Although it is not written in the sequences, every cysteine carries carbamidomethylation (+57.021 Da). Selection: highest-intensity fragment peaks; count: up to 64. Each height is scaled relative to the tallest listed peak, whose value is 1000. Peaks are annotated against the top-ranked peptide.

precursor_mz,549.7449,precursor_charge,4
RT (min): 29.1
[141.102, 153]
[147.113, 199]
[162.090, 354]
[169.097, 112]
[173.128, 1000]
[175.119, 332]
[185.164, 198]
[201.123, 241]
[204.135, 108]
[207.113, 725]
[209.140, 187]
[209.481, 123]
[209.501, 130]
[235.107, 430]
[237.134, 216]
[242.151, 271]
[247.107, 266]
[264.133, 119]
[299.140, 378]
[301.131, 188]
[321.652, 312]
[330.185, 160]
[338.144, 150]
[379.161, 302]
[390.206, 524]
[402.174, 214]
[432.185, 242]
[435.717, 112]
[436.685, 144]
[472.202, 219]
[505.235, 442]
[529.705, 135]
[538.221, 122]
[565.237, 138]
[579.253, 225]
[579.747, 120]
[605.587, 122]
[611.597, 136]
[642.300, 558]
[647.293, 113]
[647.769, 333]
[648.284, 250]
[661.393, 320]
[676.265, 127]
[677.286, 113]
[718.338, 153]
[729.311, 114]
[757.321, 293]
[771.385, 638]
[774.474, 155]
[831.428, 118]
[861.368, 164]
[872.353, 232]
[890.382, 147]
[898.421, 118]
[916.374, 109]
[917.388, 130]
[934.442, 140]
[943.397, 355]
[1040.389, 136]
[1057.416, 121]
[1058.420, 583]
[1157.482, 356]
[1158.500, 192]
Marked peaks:
175.119,y1+
390.206,y3+
505.235,y4+
642.300,y5+
321.652,y5++
757.321,y6+
379.161,y6++
1057.416,y9+
647.293,y11++
235.107,b2+
1040.389,y9-NH3+
916.374,y15-NH3++
330.185,b3-H2O+
207.113,a2+
402.174,internal-TYH
565.237,internal-YTYH
Proposed sequence: FSIQYTYHVDANDHDQSR, probability 0.90
Formula: C95H134N28O33 | Monoisotopic mass: 2194.9668 Da | Error: -7.4 ppm | Share of listed intensity explained: 31% | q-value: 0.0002 | Precursor neutral mass: 2194.950 Da | Peptide ends: one end was not made by the enzyme

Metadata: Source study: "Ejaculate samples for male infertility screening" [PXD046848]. The sample originates from Homo sapiens. The sample: material: whole ejaculate; clinical group: healthy normozoospermic fertile. Peptides were produced with trypsin as the protease. The spectra were recorded on Q Exactive HF.